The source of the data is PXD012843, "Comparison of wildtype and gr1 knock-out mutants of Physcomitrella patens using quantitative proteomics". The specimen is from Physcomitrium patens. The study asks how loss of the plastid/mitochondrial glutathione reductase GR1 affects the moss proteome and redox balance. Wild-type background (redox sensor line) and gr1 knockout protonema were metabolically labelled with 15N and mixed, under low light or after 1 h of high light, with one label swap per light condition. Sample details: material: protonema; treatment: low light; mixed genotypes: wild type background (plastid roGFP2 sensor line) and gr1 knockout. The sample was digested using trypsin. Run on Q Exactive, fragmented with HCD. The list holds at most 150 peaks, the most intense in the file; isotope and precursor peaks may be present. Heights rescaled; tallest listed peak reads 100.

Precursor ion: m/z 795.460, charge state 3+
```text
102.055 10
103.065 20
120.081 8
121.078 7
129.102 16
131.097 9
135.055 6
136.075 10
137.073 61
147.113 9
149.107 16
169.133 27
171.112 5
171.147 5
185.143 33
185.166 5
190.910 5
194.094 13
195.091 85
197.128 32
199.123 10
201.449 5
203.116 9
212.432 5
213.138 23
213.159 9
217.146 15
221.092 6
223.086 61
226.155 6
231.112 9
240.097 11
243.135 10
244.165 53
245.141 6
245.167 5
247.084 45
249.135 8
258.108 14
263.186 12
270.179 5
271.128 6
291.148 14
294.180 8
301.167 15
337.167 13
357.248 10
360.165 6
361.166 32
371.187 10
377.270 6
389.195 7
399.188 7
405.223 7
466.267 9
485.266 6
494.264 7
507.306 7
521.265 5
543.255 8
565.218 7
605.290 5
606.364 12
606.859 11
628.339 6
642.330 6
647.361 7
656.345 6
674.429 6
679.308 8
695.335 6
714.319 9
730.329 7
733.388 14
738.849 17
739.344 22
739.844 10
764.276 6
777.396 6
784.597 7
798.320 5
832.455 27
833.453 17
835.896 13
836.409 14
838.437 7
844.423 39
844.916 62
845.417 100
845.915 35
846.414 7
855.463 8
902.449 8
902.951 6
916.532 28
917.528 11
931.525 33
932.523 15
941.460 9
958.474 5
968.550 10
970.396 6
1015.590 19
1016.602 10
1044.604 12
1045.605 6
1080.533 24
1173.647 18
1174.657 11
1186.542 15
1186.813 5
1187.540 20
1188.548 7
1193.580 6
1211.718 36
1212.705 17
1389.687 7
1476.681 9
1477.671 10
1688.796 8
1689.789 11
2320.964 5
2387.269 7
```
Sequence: YKGEIAAVVLEPVVGNAGFIIPK
Match confidence: very strong
Runners-up: none
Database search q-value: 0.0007 | From protein: glutamate-1-semialdehyde 2,1-aminomutase (LOC112293572, A0A2K1J8C1) | Residues: 253-275
Ions assigned: y1 +K = 147.11, y2 +P = 244.17, y3 +I = 357.25, y6 +GFI = 674.43, y9 +GNA = 916.53, y10 +V = 1015.59, y12 +PV = 1211.72, y12^2+ = 606.36, b7 = 733.39, b8 +V = 832.46, b9 +V = 931.53, b9^2+ = 466.27, b10 +L = 1044.60, b11 +E = 1173.65, y1-H2O = 129.10, y2-H2O = 226.16, E immonium = 102.06, F immonium = 120.08, Y immonium = 136.08, y2 iso1 = 245.17, b8 iso1 = 833.45, y9 iso1 = 917.53, b9 iso1 = 932.52, b10 iso1 = 1045.61, b11 iso1 = 1174.66